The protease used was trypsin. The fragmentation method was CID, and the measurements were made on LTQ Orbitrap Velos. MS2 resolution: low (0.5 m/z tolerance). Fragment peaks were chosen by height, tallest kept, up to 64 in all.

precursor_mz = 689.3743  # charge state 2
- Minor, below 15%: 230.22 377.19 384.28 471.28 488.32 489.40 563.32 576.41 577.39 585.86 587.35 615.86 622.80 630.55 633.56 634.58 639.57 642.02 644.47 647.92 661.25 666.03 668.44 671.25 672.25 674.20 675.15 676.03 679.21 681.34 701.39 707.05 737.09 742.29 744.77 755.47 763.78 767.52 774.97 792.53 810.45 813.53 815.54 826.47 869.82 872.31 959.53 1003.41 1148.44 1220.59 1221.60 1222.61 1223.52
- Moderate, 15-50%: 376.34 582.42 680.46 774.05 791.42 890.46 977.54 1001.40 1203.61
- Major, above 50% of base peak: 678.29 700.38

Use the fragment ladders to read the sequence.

Precursor at m/z 689.3743 and 2+, hence neutral mass 1376.734 Da.

The y series goes from the C-terminus, and its starting value is water plus a proton (19.018):
y ion 488.32: +469.30 = residues not identified by this step
y ion 587.35: +99.03 = V
y ion 700.38: +113.03 = L/I
y ion 815.54: +115.16 = D
y ion 1001.40: +185.86 = W
Remaining mass between the last y ion and MH+: 376.34 = F with the terminal +229.16

We read the b series from the N-terminus, starting from a proton (1.007):
b1 377.19: +376.18 = F with the terminal +229.16
b2 563.32: +186.13 = W
b3 678.29: +114.97 = D
b4 791.42: +113.13 = L/I
b5 890.46: +99.04 = V
b6 977.54: +87.08 = S
b8 1203.61: +226.07 = a gap that fits E + P, or L/I + L/I (order open)
Last b ion to whole peptide (MH+, less water): 156.12 = R

What the steps support is (tmt)-FWDLVS{226.07}R; they leave the rest open. I and L are not distinguished.

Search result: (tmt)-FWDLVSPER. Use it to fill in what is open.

- PE: calculated 226.095, observed 226.07
The whole peptide comes to 1376.729 Da, against 1376.734 measured.

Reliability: 99%
Interpreted peaks: [(377.19, "b1"), (384.28, "y3-NH3"), (471.28, "y4-NH3"), (488.32, "y4"), (563.32, "b2"), (587.35, "y5"), (678.29, "b3"), (679.21, "b3 iso1"), (680.46, "parent-H2O^2+"), (700.38, "y6"), (701.39, "y6 iso1"), (791.42, "b4"), (792.53, "b4 iso1"), (815.54, "y7"), (890.46, "b5"), (959.53, "b6-H2O"), (977.54, "b6"), (1001.40, "y8"), (1203.61, "b8")]